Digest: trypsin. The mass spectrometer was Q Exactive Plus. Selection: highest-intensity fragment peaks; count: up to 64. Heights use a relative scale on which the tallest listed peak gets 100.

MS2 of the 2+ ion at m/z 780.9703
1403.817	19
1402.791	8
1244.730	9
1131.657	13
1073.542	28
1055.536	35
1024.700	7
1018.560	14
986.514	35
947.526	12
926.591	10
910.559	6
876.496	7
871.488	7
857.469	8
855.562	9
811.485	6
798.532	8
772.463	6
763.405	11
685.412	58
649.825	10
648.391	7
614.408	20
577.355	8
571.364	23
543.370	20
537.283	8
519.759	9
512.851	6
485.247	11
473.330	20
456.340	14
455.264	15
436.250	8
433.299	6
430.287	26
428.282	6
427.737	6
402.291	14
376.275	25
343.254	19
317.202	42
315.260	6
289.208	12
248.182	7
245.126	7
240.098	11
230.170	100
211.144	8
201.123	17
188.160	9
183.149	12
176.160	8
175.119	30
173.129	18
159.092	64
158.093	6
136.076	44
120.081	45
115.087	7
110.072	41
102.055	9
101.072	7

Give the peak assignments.
y1+ = 175.12 | y7+ = 763.41 | y8+ = 876.50 | y9+ = 947.53 | y10+ = 1018.56 | y11+ = 1131.66 | y12+ = 1244.73 | b1+ = 317.20 | b2+ = 430.29 | b3+ = 543.37 | b4+ = 614.41 | b6+ = 798.53 | b7+ = 855.56 | b8+ = 926.59 | y1-NH3+ = 158.09 | y2-NH3+ = 245.13 | y4-NH3+ = 455.26 | a1+ = 289.21 | a2+ = 402.29 | precursor-NH3++ = 772.46 | immonium Y = 136.08 | whole tag = 230.17

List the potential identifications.
[TMT6plex]-SILAAIGAYPLSR 0.99